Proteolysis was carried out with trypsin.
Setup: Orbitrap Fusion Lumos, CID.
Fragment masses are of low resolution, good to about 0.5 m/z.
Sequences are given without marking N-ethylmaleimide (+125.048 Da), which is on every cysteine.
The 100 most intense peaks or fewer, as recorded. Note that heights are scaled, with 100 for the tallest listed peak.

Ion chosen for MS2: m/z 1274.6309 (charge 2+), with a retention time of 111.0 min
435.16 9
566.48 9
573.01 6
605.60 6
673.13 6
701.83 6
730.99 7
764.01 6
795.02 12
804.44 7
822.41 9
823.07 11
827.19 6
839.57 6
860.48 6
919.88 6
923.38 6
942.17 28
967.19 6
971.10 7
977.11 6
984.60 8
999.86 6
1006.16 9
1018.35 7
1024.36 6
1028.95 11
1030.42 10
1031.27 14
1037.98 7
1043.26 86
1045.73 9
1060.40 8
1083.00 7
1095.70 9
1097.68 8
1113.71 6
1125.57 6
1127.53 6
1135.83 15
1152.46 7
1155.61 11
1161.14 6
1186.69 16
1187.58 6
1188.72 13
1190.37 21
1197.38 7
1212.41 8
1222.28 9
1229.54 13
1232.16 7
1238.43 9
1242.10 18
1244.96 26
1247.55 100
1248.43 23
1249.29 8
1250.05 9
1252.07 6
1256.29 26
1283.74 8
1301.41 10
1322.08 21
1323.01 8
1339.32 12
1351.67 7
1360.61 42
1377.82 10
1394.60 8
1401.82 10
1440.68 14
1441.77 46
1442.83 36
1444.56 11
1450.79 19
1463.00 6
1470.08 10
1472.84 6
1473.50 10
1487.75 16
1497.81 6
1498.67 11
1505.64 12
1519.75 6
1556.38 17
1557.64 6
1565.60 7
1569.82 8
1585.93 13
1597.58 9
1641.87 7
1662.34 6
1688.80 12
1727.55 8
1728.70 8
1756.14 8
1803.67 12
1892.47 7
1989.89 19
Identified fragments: 435.16 y(3), 566.48 y(4), 942.17 y(7), 1043.26 y(8), 1190.37 y(9), 1247.55 y(10), 1360.61 y(11), 1473.50 y(12), 1688.80 y(14), 1803.67 y(15), 1989.89 y(16), 860.48 b(8), 1188.72 b(11), 1301.41 b(12), 1505.64 b(14), 1229.54 y(10)-H2O, 1222.28 y(21)-H2O++, 1283.74 b(12)-H2O, 1487.75 b(14)-H2O, 1248.43 y(10) isotope
Peptide candidates: {"STGTVIWDSQLLGFTFNDMFIR": 0.99}
Calculated monoisotopic mass: 2547.2468 Da; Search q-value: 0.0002; Protein match: Sucrase-isomaltase, intestinal (Mgam, A0A571BF69); Stretches of unproven order: S1-I6, S9-Q10, F16-D18, F20-R22